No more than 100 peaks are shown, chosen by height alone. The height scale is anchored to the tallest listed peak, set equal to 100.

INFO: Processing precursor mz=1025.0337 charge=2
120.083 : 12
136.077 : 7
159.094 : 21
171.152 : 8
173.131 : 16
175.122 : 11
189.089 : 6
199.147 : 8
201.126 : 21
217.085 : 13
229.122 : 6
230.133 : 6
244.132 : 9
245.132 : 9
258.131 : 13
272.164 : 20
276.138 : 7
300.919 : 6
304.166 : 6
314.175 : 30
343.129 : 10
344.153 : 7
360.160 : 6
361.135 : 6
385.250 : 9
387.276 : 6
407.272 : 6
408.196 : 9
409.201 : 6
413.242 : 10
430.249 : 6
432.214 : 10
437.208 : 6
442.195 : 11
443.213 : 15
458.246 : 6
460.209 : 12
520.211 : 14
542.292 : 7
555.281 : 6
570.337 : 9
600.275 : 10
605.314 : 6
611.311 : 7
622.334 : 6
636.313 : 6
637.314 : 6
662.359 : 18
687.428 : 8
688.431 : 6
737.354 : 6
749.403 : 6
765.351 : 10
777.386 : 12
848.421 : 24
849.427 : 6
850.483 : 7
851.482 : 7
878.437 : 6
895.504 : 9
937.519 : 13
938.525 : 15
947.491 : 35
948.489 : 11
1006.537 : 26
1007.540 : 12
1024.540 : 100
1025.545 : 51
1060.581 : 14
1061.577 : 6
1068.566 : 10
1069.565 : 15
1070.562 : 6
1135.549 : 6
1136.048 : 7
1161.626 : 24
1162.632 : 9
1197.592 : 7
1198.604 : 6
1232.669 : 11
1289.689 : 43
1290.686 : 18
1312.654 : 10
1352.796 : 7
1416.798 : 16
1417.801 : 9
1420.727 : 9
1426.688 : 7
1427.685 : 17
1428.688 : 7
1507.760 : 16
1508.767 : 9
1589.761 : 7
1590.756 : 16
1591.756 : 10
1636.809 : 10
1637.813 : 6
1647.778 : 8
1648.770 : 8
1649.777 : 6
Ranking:
1. VVDVESMGATIVADSSALRE | 90%
PTMs: none
Molecular formula: C85H145N23O33S
Theoretical neutral mass: 2048.0096 Da
Precursor error: +21.1 ppm
Cleavages seen: 14 of 19
Neutral mass: 2048.053 Da
Stretches of unproven order: S15-L18, R19-E20
Peak assignments: 304.166 y2 +RE; 662.359 y6; 777.386 y7 +D; 848.421 y8 +A; 947.491 y9 +V; 1060.581 y10 +I; 1161.626 y11 +T; 1232.669 y12 +A; 1289.689 y13 +G; 1420.727 y14 +M; 1507.760 y15 +S; 1636.809 y16 +E; 199.147 b2 +VV; 314.175 b3 +D; 413.242 b4 +V; 542.292 b5 +E; 611.311 b6-H2O; 171.152 a2; 385.250 a4; 849.427 y8 isotope; 948.489 y9 isotope; 1061.577 y10 isotope; 1162.632 y11 isotope; 1290.686 y13 isotope; 1508.767 y15 isotope; 1637.813 y16 isotope
Likely co-fragmented peptide: TVAWYDNEMSYTAQLVR (2+), giving 175.122 y1; 201.126 b2; 272.164 b3; 387.276 y3; 458.246 b4; 687.428 y6; 937.519 y8; 1068.566 y9; 1426.688 y12

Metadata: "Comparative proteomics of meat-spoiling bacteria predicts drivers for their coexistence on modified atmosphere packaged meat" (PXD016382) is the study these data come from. The peptides come from proteins digested with trypsin. Instrument: Q Exactive HF-X (fragmentation by HCD).